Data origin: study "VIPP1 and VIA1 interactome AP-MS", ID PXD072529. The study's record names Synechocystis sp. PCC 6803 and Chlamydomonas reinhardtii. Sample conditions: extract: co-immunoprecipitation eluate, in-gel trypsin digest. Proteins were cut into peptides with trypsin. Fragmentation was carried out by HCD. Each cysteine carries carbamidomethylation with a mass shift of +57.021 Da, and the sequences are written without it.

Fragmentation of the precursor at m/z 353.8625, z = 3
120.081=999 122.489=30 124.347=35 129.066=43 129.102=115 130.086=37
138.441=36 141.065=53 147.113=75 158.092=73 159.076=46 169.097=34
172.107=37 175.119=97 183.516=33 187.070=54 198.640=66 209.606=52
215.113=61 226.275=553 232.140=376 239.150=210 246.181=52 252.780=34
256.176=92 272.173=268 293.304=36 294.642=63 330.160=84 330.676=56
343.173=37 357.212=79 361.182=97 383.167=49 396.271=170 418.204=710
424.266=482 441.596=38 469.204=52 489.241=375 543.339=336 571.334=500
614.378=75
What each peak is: 175.119 -> y1, 232.140 -> y2, 361.182 -> y3, 418.204 -> y4, 209.606 -> y4²⁺, 489.241 -> y5, 256.176 -> b2, 424.266 -> b4, 571.334 -> b5, 158.092 -> y1-NH3, 215.113 -> y2-NH3, 343.173 -> y3-H2O, 239.150 -> b2-NH3, 120.081 -> b2-NH3²⁺, 396.271 -> a4, 543.339 -> a5, 129.066 -> internal-AG, 159.076 -> internal-GE-CO, 169.097 -> internal-PA, 187.070 -> internal-GE
Sequences that fit:
1. VRPAFAGEGR [99%]
Modified residues: none; Molecular formula: C46H74N16O13; Monoisotopic mass: 1058.5621 Da; Error: +3.3 ppm; Cleavages seen: 7 of 9; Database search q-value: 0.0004; Source protein: UDP-3-O-acyl-N-acetylglucosamine deacetylase (CHLRE_16g653350v5, A0A2K3CSZ9)